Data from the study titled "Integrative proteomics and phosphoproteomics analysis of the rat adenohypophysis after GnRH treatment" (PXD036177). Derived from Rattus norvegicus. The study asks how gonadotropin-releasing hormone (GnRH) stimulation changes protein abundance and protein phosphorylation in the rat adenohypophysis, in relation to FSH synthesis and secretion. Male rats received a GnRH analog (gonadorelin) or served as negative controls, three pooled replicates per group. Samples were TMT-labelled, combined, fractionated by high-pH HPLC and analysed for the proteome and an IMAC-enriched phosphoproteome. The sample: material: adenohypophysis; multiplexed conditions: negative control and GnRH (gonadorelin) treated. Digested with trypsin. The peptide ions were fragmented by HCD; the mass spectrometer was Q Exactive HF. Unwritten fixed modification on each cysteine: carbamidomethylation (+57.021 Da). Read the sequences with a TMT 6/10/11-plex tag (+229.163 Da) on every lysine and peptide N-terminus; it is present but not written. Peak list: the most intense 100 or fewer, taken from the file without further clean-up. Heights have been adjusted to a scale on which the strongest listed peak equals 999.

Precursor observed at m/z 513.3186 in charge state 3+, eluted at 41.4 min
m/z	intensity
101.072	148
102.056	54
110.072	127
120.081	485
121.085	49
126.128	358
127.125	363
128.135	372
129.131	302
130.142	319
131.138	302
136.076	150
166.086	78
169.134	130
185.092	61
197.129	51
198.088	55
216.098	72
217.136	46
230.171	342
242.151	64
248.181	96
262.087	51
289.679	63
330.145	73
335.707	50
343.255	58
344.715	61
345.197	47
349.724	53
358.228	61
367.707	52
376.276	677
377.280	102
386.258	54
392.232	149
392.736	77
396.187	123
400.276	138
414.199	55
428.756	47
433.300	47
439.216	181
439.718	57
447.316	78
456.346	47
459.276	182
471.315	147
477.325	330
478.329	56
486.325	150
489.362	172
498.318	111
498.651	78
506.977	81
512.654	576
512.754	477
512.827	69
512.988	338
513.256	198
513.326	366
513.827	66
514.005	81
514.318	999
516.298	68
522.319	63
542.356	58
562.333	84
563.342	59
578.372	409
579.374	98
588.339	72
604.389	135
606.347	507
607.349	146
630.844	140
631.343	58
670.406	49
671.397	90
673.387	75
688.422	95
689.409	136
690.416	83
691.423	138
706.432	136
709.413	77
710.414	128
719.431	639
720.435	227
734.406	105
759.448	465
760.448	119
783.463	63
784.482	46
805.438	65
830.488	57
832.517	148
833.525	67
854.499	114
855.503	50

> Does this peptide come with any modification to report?
No modification to report.

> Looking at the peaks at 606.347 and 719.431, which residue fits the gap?
Taking the difference yields 113.084, in agreement with leucine or isoleucine (L/I), residue mass 113.084.

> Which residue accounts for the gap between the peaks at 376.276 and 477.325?
The spacing comes out at 101.049. That corresponds to threonine (T), residue mass 101.048.

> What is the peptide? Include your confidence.
QTFLLQTTK
Confidence: secure, 99%

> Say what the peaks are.
ion	m/z
y1	376.276
b4	719.431
b3	606.347
Imm-F	120.081
y3	578.372
tag reporter	128.135
tag reporter	127.125
tag reporter	126.128
intact tag	230.171
y2	477.325
tag reporter	130.142
tag reporter	129.131
tag reporter	131.138
b4 iso1	720.435
b2	459.276
Imm-Q	101.072
b5	832.517
b3 iso1	607.349
y4-NH3	689.409
y4	706.432
y1 iso1	377.280
y3 iso1	579.374
y4-H2O	688.422
y4-NH3 iso1	690.416
b3-H2O	588.339
b5 iso1	833.525
b1	358.228
y4-H2O++	344.715
y2 iso1	478.329
Imm-F iso1	121.085

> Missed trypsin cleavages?
Zero.

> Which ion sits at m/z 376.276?
The peak at m/z 376.276 comes from y1, that is, the last residue (K), charge 1+.